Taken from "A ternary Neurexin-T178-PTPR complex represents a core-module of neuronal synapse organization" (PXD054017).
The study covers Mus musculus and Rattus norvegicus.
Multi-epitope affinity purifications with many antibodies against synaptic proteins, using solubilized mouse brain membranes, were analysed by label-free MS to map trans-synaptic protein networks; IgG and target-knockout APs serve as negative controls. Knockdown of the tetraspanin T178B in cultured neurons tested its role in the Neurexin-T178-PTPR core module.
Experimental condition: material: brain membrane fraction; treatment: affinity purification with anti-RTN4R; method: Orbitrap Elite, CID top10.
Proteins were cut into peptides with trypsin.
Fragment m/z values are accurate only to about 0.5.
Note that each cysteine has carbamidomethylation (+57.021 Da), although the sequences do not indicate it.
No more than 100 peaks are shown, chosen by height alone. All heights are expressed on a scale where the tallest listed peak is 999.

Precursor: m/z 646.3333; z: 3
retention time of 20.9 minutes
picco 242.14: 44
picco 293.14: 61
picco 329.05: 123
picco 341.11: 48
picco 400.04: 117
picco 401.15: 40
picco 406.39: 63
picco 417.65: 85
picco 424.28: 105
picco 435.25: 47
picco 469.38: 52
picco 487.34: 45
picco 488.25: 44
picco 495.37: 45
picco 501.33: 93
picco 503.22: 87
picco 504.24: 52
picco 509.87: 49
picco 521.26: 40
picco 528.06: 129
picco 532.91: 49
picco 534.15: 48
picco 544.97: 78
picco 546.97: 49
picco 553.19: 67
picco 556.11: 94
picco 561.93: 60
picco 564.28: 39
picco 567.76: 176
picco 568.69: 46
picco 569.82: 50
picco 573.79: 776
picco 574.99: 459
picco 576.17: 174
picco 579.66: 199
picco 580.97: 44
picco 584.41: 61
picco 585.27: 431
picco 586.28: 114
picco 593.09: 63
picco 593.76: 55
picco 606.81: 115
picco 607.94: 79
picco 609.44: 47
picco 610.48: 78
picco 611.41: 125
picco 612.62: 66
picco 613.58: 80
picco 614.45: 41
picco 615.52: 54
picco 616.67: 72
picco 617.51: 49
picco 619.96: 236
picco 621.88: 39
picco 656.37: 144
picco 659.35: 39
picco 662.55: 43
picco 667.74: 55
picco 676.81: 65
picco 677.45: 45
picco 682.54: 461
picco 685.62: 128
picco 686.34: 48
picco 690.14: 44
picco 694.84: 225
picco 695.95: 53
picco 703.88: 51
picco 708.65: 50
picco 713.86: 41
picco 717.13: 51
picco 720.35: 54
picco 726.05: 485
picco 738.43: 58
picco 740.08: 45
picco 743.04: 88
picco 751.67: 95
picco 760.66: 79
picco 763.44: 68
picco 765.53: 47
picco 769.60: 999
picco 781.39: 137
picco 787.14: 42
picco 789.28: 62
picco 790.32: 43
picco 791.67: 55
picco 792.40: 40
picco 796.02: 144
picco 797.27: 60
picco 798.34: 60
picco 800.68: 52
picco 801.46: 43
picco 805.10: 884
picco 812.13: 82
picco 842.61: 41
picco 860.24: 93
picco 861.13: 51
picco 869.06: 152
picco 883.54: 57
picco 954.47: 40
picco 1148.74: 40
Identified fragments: y5 = 585.27; y6 +A = 656.37; y7 +K[Formyl] = 812.13; y8 +A = 883.54; y9 +A = 954.47; y13++ = 682.54; y14++ +S = 726.05; y15++ +S = 769.60; y16++ +A = 805.10; y17++ +Q = 869.06; y17+++ = 579.66; b3 +AEQ = 329.05; b4 +A = 400.04; b11++ = 528.06; y16-H2O++ = 796.02; b6-H2O = 556.11; b4 13C = 401.15; y5 13C = 586.28
Putative peptide: AEQASSSKPPAAK[Formyl]APQQGR
Conf.: 90%
Could also be: none in contention
Modifications: formylation on K13
Elemental formula: C80H133N27O29
Calculated mass: 1935.9763 Da
Precursor mass error: +0.9 ppm
Intensity explained: 41%
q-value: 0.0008
Source protein: Protein bassoon (Bsn, O88737)
Residues: 3854-3872
Organism: Mus musculus
Order not fixed by the main ion series: A1-E2, S7-P10, P15-R19